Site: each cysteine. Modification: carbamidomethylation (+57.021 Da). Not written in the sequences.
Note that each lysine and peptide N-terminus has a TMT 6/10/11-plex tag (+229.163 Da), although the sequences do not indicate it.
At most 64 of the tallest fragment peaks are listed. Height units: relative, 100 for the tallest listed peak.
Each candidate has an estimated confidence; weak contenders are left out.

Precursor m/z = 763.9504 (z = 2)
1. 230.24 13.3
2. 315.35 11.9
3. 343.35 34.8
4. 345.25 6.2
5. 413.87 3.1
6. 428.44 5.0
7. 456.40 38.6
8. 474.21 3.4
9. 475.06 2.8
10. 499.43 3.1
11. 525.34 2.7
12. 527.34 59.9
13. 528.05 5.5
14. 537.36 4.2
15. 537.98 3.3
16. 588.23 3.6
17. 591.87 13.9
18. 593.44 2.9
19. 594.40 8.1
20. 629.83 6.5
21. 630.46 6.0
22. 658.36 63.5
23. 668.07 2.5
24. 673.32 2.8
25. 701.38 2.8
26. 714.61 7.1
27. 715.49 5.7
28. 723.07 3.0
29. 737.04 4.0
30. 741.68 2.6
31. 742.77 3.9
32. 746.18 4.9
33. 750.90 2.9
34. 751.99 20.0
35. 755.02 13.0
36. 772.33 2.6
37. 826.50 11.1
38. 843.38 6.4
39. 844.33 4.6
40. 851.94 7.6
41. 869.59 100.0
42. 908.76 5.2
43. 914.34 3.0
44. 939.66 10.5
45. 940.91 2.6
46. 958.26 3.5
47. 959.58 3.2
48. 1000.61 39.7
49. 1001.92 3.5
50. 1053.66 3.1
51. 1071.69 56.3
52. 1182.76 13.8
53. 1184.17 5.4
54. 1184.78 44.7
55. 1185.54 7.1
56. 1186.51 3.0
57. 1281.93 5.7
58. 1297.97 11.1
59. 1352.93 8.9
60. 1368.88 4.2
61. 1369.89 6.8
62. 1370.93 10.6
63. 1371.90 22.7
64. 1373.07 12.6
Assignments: 345.25 -> y3 +VAR, 474.21 -> y4 +E, 588.23 -> y5 +N, 701.38 -> y6 +L, 869.59 -> y8 +PA, 1000.61 -> y9 +M, 1071.69 -> y10 +A, 1184.78 -> y11 +L, 343.35 -> b1 +L, 456.40 -> b2 +L, 527.34 -> b3 +A, 658.36 -> b4 +M, 826.50 -> b6 +PA, 939.66 -> b7 +L, 1182.76 -> b9 +NE, 1281.93 -> b10 +V, 1352.93 -> b11 +A, 315.35 -> a1, 428.44 -> a2, 499.43 -> a3, 630.46 -> a4, 755.02 -> parent-H2O 2+
Peptide call: LLAMPALNEVAR - high, 99%
Modified residues: only the fixed ones
Calculated mass: 1525.8853 Da
Cleavages seen: 10 of 11
Protein: DNA damage-binding protein 1 (PAPYR_6140, A0ABQ8UL21)
Residues: 617-628
Organism: Paratrimastix pyriformis
Measured neutral mass: 1525.886 Da

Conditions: Material from Paratrimastix pyriformis was analysed. The sample: material: cells; tmt channels: differential centrifugation subcellular fractions (LOPIT). Proteolysis was carried out with trypsin. Instrument used: Orbitrap Fusion. Fragmentation used: CID. The fragment scans are low resolution (about ±0.5 m/z).